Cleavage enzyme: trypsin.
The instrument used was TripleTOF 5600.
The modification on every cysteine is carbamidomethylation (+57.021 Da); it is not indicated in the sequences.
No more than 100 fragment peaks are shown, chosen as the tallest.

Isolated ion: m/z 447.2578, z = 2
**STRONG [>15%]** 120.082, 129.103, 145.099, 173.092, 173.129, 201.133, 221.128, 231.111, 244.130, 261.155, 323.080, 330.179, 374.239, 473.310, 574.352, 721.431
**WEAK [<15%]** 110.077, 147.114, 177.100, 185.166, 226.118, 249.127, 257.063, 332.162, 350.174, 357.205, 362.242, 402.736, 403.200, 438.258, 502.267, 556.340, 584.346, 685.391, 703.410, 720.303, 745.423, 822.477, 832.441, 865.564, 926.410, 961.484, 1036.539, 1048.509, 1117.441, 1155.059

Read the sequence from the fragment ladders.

For precursor m/z 447.2578 and charge 2+: neutral mass 892.501 Da.

Reading the y ions from the C-terminus, with water plus a proton (19.018) as the start:
y1 147.114: +128.096 = K
y2 261.155: +114.041 = N
y3 374.239: +113.084 = L/I
y4 473.310: +99.071 = V
y5 574.352: +101.042 = T
y6 721.431: +147.079 = F
y7 822.477: +101.046 = T
Going from the last y ion to the whole peptide (MH+): 71.03 = A

Match: ATFTVINK, calculated mass 892.502 Da. Caveat: nothing in these steps tells L from I.

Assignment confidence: near certain
Peaks accounted for: 120.082 F immonium | 129.103 y1-H2O | 145.099 a2 | 147.114 y1 | 173.092 b2 | 244.130 y2-NH3 | 261.155 y2 | 332.162 int. TFT-H2O | 350.174 int. TFT | 374.239 y3 | 402.736 y7-H2O^2 | 403.200 b4-H2O | 438.258 parent-H2O^2 | 473.310 y4 | 502.267 b5-H2O | 556.340 y5-H2O | 574.352 y5 | 703.410 y6-H2O | 721.431 y6 | 822.477 y7